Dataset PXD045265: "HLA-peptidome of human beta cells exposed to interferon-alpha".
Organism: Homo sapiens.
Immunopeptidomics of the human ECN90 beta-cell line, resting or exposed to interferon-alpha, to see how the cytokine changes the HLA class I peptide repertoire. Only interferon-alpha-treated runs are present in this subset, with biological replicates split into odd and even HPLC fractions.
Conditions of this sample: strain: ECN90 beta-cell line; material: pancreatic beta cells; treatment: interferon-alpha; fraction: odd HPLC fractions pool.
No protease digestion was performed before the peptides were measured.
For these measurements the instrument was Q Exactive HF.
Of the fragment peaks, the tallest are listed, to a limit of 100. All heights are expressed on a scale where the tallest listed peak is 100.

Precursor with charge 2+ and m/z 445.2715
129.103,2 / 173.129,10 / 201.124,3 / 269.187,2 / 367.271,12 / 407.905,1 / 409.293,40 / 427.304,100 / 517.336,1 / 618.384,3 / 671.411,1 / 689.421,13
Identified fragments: y(6) 618.384, y(7) +A 689.421, b(2) +SI 201.124, y(1)-18 129.103, y(7)-18 671.411, a(2) 173.129
First choice: SIASTLGLK - very likely, 90%; else LSATATKVV - long shot, 5%
Different peptides fit this precursor.
Formula: C39H72N10O13 | Monoisotopic mass: 888.5280 Da | Mass error: +0.5 ppm | Bonds covered: 2 of 8 | Protein: Uncharacterized protein KIAA1614 (KIAA1614, Q5VZ46) | Location: 999-1007 | Organism: Homo sapiens | Observed mass: 888.528 Da | Residues the ladder does not order: S1-I2, S4-K9